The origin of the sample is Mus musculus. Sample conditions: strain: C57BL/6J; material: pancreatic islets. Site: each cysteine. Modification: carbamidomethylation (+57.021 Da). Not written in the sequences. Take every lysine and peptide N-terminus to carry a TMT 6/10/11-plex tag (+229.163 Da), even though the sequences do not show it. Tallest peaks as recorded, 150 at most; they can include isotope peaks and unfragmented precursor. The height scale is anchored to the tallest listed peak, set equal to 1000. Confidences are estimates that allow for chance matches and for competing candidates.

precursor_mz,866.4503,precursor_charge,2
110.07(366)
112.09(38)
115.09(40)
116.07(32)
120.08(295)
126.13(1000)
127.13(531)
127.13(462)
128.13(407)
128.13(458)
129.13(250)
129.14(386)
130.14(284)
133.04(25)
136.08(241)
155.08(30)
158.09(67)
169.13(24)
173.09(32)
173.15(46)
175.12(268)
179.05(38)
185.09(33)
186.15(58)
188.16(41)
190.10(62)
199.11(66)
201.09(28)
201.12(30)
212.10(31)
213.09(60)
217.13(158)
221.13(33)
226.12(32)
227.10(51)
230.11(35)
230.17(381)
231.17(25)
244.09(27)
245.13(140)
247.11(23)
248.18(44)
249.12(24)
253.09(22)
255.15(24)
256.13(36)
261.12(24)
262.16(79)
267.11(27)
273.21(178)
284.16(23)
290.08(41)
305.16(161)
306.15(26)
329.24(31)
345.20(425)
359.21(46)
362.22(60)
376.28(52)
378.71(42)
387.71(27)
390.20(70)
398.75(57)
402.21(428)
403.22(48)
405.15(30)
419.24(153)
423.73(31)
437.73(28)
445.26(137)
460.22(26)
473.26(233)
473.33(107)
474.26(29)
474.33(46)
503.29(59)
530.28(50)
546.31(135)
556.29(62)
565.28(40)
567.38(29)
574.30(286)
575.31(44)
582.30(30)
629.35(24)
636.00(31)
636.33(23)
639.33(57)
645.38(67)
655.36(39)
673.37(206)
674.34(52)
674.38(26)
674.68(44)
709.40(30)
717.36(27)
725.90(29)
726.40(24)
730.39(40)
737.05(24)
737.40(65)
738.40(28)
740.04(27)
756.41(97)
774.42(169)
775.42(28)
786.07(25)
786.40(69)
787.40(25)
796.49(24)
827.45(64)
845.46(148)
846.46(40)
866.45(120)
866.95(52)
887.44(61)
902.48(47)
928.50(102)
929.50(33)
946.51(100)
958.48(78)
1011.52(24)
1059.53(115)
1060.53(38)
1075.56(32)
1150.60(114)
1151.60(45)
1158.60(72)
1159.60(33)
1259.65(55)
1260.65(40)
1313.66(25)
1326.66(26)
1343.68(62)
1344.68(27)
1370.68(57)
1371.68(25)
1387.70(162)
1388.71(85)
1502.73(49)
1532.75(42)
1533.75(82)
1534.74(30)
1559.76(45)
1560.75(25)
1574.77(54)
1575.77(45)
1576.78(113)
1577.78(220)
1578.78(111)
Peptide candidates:
  N[+0.9840]QTVTATFGYPFR 0.99
Formula: C77[13C]4H119N18[15N]O23 | Calculated monoisotopic mass: 1730.8831 Da | Error: +1.7 ppm | Cleavages seen: 11 of 12 | From protein: Synaptophysin-like protein 1 (Sypl1, O09117) | Location: 72-84 | Organism: Mus musculus | Measured neutral mass: 1730.886 Da | Residues whose order the peaks leave open: P11-F12
Marked peaks: y1 175.12, y3 419.24, y4 582.30, y5 639.33, y6 786.40, y7 887.44, y8 958.48, y9 1059.53, y10 1158.60, y11 1259.65, y12 1387.70, b1 345.20, b2 473.26, b3 574.30, b4 673.37, b5 774.42, b6 845.46, b7 946.51, b9 1150.60, b10 1313.66, y1-NH3 158.09, y2-NH3 305.16, y3-NH3 402.21, y4-NH3 565.28, y12-NH3 1370.68, b3-H2O 556.29, b4-H2O 655.36, b5-H2O 756.41, b6-H2O 827.45, b7-H2O 928.50, b8-H2O 1075.56, a2 445.26, a3 546.31, a4 645.38, p^2 866.45, internal-TA-H2O 155.08, internal-TA 173.09, internal-TV 201.12, internal-QT-H2O 212.10, internal-PF-CO 217.13, internal-TF-CO 221.13, internal-QT 230.11, internal-PF 245.13, internal-TF 249.12, internal-YP 261.12, internal-TFG 306.15, R-NH3 immonium 112.09, F immonium 120.08, Y immonium 136.08, tag ion 230.17, reporter ion 126.13, reporter ion 127.13, reporter ion 127.13, reporter ion 128.13, reporter ion 128.13, reporter ion 129.13, reporter ion 129.14, reporter ion 130.14, tag ion+i 231.17, y3-NH3+i 403.22, b2+i 474.26, b3+i 575.31, b4+i 674.38, b5+i 775.42, y6+i 787.40, b6+i 846.46, p^2+i 866.95, b7-H2O+i 929.50, y9+i 1060.53, b9+i 1151.60, y10+i 1159.60, y11+i 1260.65, y12-NH3+i 1371.68, y12+i 1388.71